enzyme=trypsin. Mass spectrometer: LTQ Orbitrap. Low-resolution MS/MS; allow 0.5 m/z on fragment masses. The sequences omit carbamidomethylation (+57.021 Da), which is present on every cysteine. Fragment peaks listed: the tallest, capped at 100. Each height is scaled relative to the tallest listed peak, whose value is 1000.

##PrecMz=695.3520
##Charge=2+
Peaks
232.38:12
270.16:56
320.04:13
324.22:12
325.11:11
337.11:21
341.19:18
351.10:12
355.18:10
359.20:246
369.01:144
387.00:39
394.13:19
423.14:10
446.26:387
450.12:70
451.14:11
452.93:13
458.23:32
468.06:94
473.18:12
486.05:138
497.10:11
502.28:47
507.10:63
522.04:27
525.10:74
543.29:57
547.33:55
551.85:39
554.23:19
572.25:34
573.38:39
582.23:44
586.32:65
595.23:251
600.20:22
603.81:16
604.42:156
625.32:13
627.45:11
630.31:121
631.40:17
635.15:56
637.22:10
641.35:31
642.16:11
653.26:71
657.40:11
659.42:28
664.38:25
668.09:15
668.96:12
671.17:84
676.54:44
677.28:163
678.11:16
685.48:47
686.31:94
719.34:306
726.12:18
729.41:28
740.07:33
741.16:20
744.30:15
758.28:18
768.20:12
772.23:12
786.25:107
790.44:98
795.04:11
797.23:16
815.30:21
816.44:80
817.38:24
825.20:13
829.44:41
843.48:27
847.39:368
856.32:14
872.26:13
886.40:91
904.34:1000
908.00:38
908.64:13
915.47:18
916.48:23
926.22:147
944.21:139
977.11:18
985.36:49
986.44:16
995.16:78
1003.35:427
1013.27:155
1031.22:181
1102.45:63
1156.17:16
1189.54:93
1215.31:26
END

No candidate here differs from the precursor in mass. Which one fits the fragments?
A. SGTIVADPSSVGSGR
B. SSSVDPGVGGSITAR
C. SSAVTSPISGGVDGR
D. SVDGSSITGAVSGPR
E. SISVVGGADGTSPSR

Answer: E

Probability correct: 99%
Fragment annotation:
270.16	b3-H2O
359.20	y3
369.01	b4-H2O
446.26	y4
458.23	a5
468.06	b5-H2O
486.05	b5
502.28	y11²⁺
525.10	b6-H2O
543.29	b6
547.33	y5
551.85	y12²⁺
572.25	a7
582.23	b7-H2O
595.23	y13²⁺
600.20	b7
604.42	y6
653.26	b8-H2O
671.17	b8
686.31	p-H2O²⁺
719.34	y7
786.25	b9
790.44	y8
829.44	y9-H2O
843.48	b10
847.39	y9
886.40	y10-H2O
904.34	y10
916.48	a11
926.22	b11-H2O
944.21	b11
985.36	y11-H2O
1003.35	y11
1013.27	b12-H2O
1031.22	b12
1102.45	y12
1189.54	y13